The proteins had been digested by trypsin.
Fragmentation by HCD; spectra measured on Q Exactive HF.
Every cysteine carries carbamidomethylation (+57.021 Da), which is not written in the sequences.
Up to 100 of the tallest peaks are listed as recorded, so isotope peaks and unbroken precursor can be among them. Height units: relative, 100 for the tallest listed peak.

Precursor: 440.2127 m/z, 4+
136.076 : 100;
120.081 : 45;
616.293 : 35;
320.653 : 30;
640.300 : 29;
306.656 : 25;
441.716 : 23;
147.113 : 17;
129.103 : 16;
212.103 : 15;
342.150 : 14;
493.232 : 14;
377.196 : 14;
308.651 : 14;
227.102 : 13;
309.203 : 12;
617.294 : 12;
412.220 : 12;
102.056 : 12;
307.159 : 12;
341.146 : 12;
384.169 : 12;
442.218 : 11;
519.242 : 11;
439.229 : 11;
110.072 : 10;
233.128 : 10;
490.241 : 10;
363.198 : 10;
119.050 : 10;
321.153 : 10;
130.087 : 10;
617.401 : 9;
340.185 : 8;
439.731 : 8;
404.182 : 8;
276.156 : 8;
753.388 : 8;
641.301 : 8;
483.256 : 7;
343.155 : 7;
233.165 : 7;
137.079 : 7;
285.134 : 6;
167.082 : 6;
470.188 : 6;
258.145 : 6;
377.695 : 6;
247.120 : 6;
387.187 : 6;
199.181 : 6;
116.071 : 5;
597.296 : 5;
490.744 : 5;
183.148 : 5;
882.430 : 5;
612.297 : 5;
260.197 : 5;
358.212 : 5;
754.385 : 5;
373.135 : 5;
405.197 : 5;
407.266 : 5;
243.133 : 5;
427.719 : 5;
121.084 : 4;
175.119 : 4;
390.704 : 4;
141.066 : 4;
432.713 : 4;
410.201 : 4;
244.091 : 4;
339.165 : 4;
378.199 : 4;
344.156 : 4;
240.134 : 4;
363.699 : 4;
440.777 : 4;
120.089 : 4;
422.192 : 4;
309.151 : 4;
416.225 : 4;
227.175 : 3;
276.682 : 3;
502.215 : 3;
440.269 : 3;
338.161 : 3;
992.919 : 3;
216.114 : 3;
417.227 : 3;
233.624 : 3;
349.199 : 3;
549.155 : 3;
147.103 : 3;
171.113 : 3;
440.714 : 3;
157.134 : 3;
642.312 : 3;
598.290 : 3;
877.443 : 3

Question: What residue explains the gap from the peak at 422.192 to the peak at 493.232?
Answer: They sit 71.040 apart, and that matches alanine (A) (residue mass 71.037).

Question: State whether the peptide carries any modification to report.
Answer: None.

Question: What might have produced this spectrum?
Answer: {"HFHAFLEPYPNEEK": "high"}

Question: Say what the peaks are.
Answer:
| m/z | ion |
|---|---|
| 136.076 | immonium Y |
| 120.081 | immonium F |
| 616.293 | y5 |
| 320.653 | b5 2+ |
| 640.300 | b5 |
| 147.113 | y1 |
| 129.103 | y1-H2O |
| 212.103 | PN internal |
| 493.232 | b4 |
| 377.196 | b6 2+ |
| 308.651 | y5 2+ |
| 227.102 | EP internal |
| 617.294 | y5 iso1 |
| 102.056 | immonium E |
| 341.146 | PNE internal |
| 519.242 | y4 |
| 110.072 | immonium H |
| 490.241 | b8 2+ |
| 321.153 | b5 2+ iso1 |
| 130.087 | y1-NH3 |
| 340.185 | LEP internal |
| 404.182 | b3-H2O |
| 276.156 | y2 |
| 753.388 | b6 |
| 641.301 | b5 iso1 |
| 137.079 | immonium Y iso1 |
| 285.134 | b2 |
| 470.188 | PNEE internal |
| 258.145 | y2-H2O |
| 377.695 | b6 2+ iso1 |
| 247.120 | b4 2+ |
| 387.187 | y3-H2O |
| 490.744 | b8 2+ iso1 |
| 882.430 | b7 |
| 754.385 | b6 iso1 |
| 373.135 | NEE internal |
| 405.197 | y3 |
| 243.133 | LE internal |
| 121.084 | immonium F iso1 |
| 432.713 | b7-H2O 2+ |
| 378.199 | b6 2+ iso2 |
| 422.192 | b3 |
| 309.151 | y5 2+ iso1 |
| 502.215 | y4-NH3 |
| 598.290 | y5-H2O |

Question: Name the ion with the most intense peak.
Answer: The peak at m/z 136.076 is the ion immonium Y, which here means the immonium ion of tyrosine.

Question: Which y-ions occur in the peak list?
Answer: y1, y2, y3, y4 and y5.